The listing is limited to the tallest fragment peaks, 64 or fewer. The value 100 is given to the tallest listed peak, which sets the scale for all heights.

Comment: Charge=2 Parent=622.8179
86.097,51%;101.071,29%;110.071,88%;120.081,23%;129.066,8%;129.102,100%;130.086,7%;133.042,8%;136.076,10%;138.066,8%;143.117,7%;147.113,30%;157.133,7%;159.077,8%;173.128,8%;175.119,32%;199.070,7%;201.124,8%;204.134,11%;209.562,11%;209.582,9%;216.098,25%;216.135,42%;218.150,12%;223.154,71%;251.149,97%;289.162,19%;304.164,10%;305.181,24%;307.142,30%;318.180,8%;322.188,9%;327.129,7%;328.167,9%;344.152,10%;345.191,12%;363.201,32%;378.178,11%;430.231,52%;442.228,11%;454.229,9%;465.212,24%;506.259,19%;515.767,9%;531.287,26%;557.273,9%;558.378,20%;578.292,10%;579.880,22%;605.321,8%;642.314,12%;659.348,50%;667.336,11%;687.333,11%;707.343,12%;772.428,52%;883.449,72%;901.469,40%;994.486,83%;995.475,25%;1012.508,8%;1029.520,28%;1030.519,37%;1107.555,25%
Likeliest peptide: HLSSVE[+14.0157]ISAC[+57.0215]K [moderate]
Matched peaks: 147.113: y1+, 307.142: y2+, 378.178: y3+, 465.212: y4+, 578.292: y5+, 454.229: y8++, 994.486: y9+, 1107.555: y10+, 251.149: b2+, 667.336: b6+, 129.102: y1-H2O+, 130.086: y1-NH3+, 223.154: a2+, 86.097: immonium L/I, 110.071: immonium H, 133.042: immonium C(cam)

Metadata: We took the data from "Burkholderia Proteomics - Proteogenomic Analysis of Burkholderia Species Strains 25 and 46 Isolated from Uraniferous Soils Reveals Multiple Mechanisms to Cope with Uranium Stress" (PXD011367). Sample source (organism): Burkholderia sp. H5.7(2011). Conditions of this sample: strain: SRS-46; genome: SAMN08567954; material: cells; treatment: uranyl nitrate; dose: 1000 µM uranium; time: 1 day; medium: 4 M medium with 0.04% yeast extract. Digestion was done with trypsin. These spectra were measured on Q Exactive.